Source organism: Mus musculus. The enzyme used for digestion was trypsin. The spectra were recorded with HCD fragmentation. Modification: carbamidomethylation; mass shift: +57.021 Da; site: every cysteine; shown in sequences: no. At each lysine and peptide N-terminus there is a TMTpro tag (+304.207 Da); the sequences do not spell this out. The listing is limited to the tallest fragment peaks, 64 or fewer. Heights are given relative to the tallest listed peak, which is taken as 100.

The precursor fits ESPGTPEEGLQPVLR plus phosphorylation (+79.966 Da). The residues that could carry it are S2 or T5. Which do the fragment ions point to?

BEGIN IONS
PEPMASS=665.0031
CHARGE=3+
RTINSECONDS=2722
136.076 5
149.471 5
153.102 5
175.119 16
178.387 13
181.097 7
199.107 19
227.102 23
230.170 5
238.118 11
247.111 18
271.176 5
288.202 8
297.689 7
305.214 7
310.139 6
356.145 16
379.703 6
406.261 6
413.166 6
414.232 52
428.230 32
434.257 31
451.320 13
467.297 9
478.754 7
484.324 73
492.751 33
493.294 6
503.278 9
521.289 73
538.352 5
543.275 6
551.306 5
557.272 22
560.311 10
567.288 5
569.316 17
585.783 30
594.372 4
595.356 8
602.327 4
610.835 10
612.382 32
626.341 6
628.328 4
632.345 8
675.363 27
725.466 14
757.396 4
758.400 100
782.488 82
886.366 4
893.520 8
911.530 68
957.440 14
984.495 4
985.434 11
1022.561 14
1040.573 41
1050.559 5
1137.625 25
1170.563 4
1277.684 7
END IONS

Answer: T5 (ESPGT[+79.9663]PEEGLQPVLR). Supporting ion data: b2 at 521.289 and b4 at 675.363. Fit: T5, not S2.

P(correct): 0.99
Labelled peaks:
- 175.119: y1
- 199.107: internal PE-28
- 227.102: internal PE
- 271.176: y2-17
- 288.202: y2
- 305.214: cleaved tag
- 356.145: internal PEE
- 406.261: a1
- 413.166: internal PEEG
- 434.257: b1
- 467.297: y4-17
- 484.324: y4
- 493.294: a2
- 503.278: b2-18
- 521.289: b2
- 560.311: y10-18^2+
- 569.316: y10^2+
- 595.356: y5-17
- 610.835: y11-98^2+
- 612.382: y5
- 632.345: precursor-98^3+
- 675.363: b4
- 725.466: y6
- 758.400: b5-98
- 782.488: y7
- 893.520: y8-18
- 911.530: y8
- 984.495: b7-98
- 1022.561: y9-18
- 1040.573: y9
- 1137.625: y10
- 1170.563: b9-98
- 1277.684: y12-98